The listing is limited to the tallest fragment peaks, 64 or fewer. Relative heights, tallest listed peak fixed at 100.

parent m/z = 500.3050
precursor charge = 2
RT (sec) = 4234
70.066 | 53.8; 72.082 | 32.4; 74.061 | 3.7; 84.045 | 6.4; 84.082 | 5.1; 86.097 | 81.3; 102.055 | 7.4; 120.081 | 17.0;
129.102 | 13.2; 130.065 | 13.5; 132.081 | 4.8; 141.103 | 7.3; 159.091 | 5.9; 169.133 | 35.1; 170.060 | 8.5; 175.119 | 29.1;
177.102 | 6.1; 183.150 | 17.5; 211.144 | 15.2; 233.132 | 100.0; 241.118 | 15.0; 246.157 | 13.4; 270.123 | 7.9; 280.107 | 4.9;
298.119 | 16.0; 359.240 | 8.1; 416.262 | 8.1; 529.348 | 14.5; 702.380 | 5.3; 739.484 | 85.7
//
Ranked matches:
1. M(+15.99)IPLIGALR (confidence 85%)
Molecular formula: C45H82N12O11S
Calculated mass: 998.5947 Da
Matched intensity: 64%
Labelled peaks: a2 233.132, y7 739.484, immonium L/I 86.097, immonium P 70.066, y1 175.119, int(IP-CO) 183.150, int(IP) 211.144, y5 529.348, y3 359.240, y4 416.262

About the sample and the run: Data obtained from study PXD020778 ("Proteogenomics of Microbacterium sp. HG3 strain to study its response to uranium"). The sample was prepared from Microbacterium sp. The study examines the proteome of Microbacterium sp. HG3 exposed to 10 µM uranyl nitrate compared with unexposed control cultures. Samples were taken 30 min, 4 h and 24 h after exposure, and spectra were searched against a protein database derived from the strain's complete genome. Recorded for this sample: strain: HG3. Proteolysis was carried out with trypsin. Analysis was carried out on Q Exactive HF.